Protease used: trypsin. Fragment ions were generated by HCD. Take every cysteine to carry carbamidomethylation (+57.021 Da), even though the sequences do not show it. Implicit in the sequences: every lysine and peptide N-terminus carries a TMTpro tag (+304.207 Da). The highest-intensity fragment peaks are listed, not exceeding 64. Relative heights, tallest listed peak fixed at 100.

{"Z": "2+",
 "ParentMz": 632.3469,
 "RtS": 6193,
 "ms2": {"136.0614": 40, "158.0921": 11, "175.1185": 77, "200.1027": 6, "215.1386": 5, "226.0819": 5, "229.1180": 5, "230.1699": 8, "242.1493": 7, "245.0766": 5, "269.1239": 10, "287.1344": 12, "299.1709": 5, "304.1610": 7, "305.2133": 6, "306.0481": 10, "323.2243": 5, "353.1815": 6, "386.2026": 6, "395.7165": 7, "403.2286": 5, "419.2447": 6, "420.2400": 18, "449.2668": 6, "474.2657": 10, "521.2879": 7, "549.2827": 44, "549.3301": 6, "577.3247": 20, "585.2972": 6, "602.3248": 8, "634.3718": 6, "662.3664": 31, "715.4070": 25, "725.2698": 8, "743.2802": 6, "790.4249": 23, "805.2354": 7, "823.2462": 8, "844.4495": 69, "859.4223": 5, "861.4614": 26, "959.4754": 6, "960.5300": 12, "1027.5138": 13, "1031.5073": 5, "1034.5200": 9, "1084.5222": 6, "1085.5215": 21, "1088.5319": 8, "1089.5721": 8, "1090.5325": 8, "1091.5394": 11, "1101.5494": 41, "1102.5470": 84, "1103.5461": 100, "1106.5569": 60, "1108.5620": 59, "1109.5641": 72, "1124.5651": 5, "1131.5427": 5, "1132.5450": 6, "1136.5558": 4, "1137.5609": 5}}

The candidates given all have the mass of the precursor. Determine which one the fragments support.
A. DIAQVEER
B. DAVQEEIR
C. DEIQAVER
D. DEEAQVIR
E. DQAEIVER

Candidate C: DEIQAVER. Looking at matched b and y ions, we get 6 for A, 4 for B, 14 for C, 6 for D and 8 for E.

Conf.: very high
Marked peaks:
y1-NH3+: 158.0921
y1+: 175.1185
y2-NH3+: 287.1344
int. QAV: 299.1709
y2+: 304.1610
whole tag: 305.2133
y3-NH3+: 386.2026
y3+: 403.2286
b1+: 420.2400
y4+: 474.2657
a2+: 521.2879
b2+: 549.2827
y5-NH3+: 585.2972
y5+: 602.3248
a3+: 634.3718
b3+: 662.3664
y6+: 715.4070
b4+: 790.4249
y7+: 844.4495
b5+: 861.4614
b6+: 960.5300
b7+: 1089.5721